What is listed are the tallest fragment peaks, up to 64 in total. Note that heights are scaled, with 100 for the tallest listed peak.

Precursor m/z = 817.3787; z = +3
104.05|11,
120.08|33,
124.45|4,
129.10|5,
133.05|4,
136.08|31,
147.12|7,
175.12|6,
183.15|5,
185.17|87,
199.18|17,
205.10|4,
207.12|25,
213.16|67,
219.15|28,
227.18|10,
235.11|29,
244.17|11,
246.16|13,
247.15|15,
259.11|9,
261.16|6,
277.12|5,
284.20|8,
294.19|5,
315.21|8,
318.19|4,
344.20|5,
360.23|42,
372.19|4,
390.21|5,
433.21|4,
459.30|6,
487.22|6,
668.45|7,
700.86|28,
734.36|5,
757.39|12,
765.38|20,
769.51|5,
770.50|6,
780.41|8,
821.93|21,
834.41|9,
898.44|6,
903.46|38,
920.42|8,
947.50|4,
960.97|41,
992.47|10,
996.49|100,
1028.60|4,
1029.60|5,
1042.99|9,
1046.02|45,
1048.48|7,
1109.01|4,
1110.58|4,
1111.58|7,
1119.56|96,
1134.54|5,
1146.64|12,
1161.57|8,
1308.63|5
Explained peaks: 120.08 -> immonium F, 136.08 -> immonium Y, 235.11 -> b2, 207.12 -> a2, 104.05 -> immonium M, 992.47 -> y17(2+), 834.41 -> y14(2+), 1042.99 -> y18(2+), 1161.57 -> y10, 920.42 -> y8, 1048.48 -> y9, 147.12 -> y1, 898.44 -> y15(2+), 1308.63 -> y11, 129.10 -> y1-H2O, 734.36 -> y6
Peptide: YAMTGMQMDLFLQADHEGTYK
ID confidence: strong, 90%
Competing matches: none
PTMs: none
Molecular formula: C107H160N26O34S3
Calculated monoisotopic mass: 2449.0752 Da
Source protein: Quinol oxidase subunit 2 (qoxA, A0A1D2L6J8)
Position in protein: 183-203
Taxon: Brochothrix thermosphacta
Measured neutral mass: 2449.114 Da
Order not fixed by the main ion series: Y1-A2, G5-M6, M8-L10, A14-D15, H16-Y20
Further peaks fit a co-eluting peptide: SGNLDPAVVPYLMEK, charge 2, m/z 816.93; its peaks: 259.11 -> b3, 372.19 -> b4, 487.22 -> b5, 780.41 -> y6, 1146.64 -> y10

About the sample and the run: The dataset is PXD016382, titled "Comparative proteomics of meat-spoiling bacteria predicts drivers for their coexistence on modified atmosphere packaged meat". Experimental condition: material: bacterial cells; medium: meat simulation medium; time: exponential growth phase. Proteolysis was carried out with trypsin. Run on Q Exactive HF-X, fragmented with HCD.